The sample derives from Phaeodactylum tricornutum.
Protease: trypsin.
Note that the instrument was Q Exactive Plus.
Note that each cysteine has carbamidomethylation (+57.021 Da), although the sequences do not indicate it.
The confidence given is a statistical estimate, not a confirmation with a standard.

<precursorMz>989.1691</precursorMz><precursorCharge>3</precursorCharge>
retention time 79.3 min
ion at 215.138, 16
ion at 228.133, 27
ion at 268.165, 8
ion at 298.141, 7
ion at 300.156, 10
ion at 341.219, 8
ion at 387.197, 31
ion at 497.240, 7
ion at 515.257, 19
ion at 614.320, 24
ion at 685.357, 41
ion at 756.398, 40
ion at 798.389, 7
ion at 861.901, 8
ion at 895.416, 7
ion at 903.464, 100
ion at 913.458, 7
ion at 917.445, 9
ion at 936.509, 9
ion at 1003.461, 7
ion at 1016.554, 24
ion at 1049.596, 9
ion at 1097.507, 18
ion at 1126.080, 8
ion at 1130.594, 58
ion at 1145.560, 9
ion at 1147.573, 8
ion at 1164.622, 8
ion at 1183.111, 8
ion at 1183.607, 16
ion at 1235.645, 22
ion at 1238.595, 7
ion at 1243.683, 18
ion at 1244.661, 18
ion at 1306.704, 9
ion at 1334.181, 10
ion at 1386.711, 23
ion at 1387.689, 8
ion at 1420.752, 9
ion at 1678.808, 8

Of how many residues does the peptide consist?
The peptide has 26 residues.

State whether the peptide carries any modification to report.
No, there is none to report.

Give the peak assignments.
y3 +PDR (387.197), y4 +Q (515.257), y5 +V (614.320), y6 +A (685.357), y7 +A (756.398), y8 +F (903.464), y9 +I (1016.554), y10 +N (1130.594), y11 +L (1243.683), y20++ (1126.080), y21++ +N (1183.111), b3 +GIE (300.156), b9 (1097.507), b15++ (861.901), y4-H2O (497.240), b25-NH3++ (1387.689), NL internal (228.133), PEA internal (298.141), NLL internal (341.219), y21++ 13C (1183.607)

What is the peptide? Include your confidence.
1. GIEWDNPERPEATNLLNIFAAVQPDR	99%

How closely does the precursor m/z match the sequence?
Referenced to the computed m/z of 989.1649, the error is +4.2 ppm.

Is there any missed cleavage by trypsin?
No.